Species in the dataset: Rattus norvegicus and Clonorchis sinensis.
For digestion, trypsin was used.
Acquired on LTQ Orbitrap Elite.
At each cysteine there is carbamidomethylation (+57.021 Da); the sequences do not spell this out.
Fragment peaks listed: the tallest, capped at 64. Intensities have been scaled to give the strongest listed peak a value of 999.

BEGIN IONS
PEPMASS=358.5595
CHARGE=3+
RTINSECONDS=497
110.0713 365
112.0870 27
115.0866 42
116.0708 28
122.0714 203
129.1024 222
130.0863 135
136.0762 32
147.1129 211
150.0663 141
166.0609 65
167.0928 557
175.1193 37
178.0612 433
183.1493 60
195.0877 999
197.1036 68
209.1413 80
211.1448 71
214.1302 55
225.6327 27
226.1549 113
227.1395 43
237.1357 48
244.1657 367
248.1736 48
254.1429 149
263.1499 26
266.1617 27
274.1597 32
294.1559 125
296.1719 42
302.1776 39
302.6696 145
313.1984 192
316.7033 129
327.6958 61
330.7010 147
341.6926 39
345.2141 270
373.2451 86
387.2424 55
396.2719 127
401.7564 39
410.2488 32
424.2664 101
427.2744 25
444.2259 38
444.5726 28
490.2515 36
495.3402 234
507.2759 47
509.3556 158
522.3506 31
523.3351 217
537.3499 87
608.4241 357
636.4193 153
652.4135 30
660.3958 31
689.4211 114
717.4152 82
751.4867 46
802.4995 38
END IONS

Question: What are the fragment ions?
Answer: 147.11 is y1 +K | 244.17 is y2 +P | 195.09 is b2 +GH | 294.16 is b3 +V | 507.28 is b5 +GR | 254.14 is b5 2+ | 302.67 is b6 2+ +P | 717.42 is b7 +L | 129.10 is y1-H2O | 130.09 is y1-NH3 | 226.15 is y2-H2O | 227.14 is y2-NH3 | 490.25 is b5-NH3 | 167.09 is a2 | 266.16 is a3 | 689.42 is a7 | 183.15 is int PL-CO | 209.14 is int HV-CO | 211.14 is int PL | 214.13 is int GR | 237.14 is int HV | 313.20 is int VGR | 410.25 is int VGRP | 424.27 is int GRPL | 110.07 is immonium H | 112.09 is immonium R-NH3

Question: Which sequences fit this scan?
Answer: GHVGRPLLPK
Certainty: high

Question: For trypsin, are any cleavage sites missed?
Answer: No missed cleavages.

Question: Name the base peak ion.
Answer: The peak at m/z 195.0877 is b2: the first 2 residues (GH), charge 1+.

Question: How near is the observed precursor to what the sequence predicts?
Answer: theoretical_mz=358.5575; error=+5.7 ppm.

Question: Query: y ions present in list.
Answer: y1 and y2.